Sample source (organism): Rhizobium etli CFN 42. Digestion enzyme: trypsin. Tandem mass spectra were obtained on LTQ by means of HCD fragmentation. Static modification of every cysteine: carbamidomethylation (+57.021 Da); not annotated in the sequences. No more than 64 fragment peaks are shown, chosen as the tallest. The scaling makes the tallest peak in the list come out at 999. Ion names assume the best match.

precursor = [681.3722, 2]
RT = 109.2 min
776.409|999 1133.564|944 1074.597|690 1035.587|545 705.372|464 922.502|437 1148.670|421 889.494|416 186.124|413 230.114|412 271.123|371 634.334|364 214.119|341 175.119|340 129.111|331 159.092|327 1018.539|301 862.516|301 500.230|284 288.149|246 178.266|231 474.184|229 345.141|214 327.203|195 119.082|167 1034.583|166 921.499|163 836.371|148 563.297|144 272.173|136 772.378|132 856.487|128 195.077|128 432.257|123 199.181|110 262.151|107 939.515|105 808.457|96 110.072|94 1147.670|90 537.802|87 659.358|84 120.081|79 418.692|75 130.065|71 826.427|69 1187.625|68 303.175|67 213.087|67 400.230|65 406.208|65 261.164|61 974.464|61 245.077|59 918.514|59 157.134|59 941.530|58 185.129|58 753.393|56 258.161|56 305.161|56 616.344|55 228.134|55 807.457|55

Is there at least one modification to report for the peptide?
Nope.

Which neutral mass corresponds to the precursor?
Taking the proton mass 1.00728 off the m/z and then multiplying by 2 gives 1360.730 Da.

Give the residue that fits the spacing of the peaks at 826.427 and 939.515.
The peaks are 113.088 apart, matching leucine or isoleucine (L/I) with residue mass 113.084.

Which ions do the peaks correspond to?
175.119 is y1 | 862.516 is y7 | 1074.597 is y9 | 537.802 is y9²⁺ | 288.149 is b2 | 500.230 is b4 | 826.427 is b7 | 939.515 is b8 | 1187.625 is b10 | 305.161 is y2-NH3 | 406.208 is y3-NH3 | 271.123 is b2-NH3 | 921.499 is b8-H2O | 327.203 is int(INV) | 120.081 is imm(F)

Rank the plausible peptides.
#1 MRPDINVITFR - 99%
Probably mixed in: TQDEIAAAMGISR (2+), giving 230.114 is b2 | 262.151 is y2 | 345.141 is b3 | 432.257 is y4 | 474.184 is b4 | 563.297 is y5 | 634.334 is y6 | 705.372 is y7 | 776.409 is y8 | 889.494 is y9 | 1018.539 is y10 | 1133.564 is y11